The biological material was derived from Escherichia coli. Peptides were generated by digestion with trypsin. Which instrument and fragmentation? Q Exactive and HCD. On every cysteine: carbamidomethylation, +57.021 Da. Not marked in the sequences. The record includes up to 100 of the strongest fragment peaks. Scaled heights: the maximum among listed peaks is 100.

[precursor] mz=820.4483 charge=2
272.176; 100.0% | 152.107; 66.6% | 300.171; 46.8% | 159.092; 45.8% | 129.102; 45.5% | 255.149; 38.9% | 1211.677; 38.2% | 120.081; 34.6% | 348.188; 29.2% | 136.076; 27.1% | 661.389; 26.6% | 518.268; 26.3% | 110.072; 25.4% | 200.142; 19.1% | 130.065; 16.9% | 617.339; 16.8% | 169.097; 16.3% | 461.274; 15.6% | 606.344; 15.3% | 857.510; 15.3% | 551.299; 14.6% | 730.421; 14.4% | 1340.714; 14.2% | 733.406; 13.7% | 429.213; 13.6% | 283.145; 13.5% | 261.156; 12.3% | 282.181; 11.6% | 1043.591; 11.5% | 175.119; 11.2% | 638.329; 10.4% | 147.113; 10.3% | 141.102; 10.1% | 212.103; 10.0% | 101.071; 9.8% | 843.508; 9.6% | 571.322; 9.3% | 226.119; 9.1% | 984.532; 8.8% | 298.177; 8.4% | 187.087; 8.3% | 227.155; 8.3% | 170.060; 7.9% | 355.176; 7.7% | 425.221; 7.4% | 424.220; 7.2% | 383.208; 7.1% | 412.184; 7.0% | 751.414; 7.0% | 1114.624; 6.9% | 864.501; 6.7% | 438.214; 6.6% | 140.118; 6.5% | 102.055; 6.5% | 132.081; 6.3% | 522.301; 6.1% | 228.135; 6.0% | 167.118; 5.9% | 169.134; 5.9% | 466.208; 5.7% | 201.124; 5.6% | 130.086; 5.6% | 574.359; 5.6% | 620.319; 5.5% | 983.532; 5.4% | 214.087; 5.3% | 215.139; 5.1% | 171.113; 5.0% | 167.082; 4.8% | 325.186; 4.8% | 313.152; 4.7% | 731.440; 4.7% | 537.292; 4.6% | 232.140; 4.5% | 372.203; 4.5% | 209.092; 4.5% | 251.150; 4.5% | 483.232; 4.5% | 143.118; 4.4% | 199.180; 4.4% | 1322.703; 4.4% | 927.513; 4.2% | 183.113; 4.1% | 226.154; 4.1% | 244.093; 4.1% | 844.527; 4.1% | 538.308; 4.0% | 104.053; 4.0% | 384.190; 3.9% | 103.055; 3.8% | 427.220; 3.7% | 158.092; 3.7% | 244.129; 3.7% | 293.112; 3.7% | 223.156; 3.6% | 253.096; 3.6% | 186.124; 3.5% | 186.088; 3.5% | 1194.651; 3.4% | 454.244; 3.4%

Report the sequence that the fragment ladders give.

The precursor sits at m/z 820.4483 with charge 2+, so the neutral mass is 1638.882 Da.

With water plus a proton (19.018) as the starting point, the y ladder from the C-terminus reads:
y1 147.113: +128.095 = K
y2 261.156: +114.043 = N
y3 348.188: +87.032 = S
y4 461.274: +113.086 = L/I
y5 574.359: +113.085 = L/I
y6 661.389: +87.030 = S
y ion 857.510: +196.121 = tentatively P + V, order unknown
y ion 1043.591: +186.081 = W
y ion 1114.624: +71.033 = A
y ion 1211.677: +97.053 = P
y ion 1340.714: +129.037 = E
Intact peptide (MH+) less the final y ion: 299.18 = tentatively L/I + W, order unknown

b series, reading in from the N-terminus, initial value a proton (1.007):
b2 300.171: +299.164 = tentatively L/I + W, order unknown
b3 429.213: +129.042 = E

That gives [gap 299.164]EPAW[gap 196.121]SLLSNK; these steps do not settle the rest. L is written for L/I.

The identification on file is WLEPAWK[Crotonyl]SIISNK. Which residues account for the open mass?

WL weighs 299.163, for the gap of 299.164.
K[Crotonyl] weighs 196.121, for the gap of 196.121.
Whole peptide: calculated 1638.877 Da, measured 1638.882.

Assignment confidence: very strong
Peaks accounted for:
  272.176 a2
  300.171 b2
  159.092 immonium W
  129.102 y1-H2O
  1211.677 y10
  348.188 y3
  661.389 y6
  461.274 y4
  606.344 y10++
  857.510 y7
  551.299 int(PAWK[Crotonyl])
  1340.714 y11
  429.213 b3
  261.156 y2
  1043.591 y8
  638.329 int(PAWK[Crotonyl]S)
  147.113 y1
  355.176 int(PAW)
  751.414 int(PAWK[Crotonyl]SI)
  1114.624 y9
  102.055 immonium E
  522.301 y8++
  130.086 y1-NH3
  574.359 y5
  1322.703 y11-H2O
  244.129 y2-NH3
  1194.651 y10-NH3
  454.244 int(AWK[Crotonyl])